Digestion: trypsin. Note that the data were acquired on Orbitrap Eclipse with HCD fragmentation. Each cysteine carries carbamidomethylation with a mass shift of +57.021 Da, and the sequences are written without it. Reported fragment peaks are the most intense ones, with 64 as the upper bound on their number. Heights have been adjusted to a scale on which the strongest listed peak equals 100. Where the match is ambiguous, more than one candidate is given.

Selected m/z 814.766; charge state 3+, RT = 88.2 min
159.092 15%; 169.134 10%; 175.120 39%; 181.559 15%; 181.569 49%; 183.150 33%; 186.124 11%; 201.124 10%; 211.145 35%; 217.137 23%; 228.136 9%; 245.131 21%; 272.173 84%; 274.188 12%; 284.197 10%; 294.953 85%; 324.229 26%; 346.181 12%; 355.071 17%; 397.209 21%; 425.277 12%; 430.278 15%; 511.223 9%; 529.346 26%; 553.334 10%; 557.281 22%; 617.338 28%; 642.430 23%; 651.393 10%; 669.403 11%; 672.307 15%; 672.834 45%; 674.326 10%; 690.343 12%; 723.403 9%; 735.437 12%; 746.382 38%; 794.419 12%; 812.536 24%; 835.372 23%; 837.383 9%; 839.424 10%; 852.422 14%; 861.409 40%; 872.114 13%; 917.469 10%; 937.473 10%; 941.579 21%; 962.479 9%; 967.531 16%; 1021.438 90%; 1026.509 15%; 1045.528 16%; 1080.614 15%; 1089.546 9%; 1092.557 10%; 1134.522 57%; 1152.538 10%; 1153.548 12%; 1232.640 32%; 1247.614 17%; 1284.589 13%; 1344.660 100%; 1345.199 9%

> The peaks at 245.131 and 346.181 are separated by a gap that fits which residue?
The gap is 101.050, which matches threonine (T), residue mass 101.048.

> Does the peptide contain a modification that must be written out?
The answer is no.

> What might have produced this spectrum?
1. LMTPLLTQSIPLICDESQQVR (prob. 99%)

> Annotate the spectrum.
175.120 is y1+ | 217.137 is a2+ | 245.131 is b2+ | 274.188 is y2+ | 324.229 is internal PLL | 346.181 is b3+ | 425.277 is internal TPLL | 511.223 is y8++ | 553.334 is internal PLLTQ | 617.338 is y5+ | 651.393 is b6-H2O+ | 669.403 is b6+ | 672.834 is y11++ | 746.382 is y6+ | 861.409 is y7+ | 967.531 is b9-H2O+ | 1021.438 is y8+ | 1080.614 is b10-H2O+ | 1134.522 is y9+ | 1247.614 is y10+ | 1344.660 is y11+

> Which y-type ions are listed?
y1, y2, y5, y6, y7, y8, y9, y10 and y11.

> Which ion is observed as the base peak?
m/z 1344.660 is y11+: the last 11 residues (PLICDESQQVR), charge 1+.

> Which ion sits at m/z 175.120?
The peak at m/z 175.120 is assigned to y1+, which represents the last residue (R), charge 1+.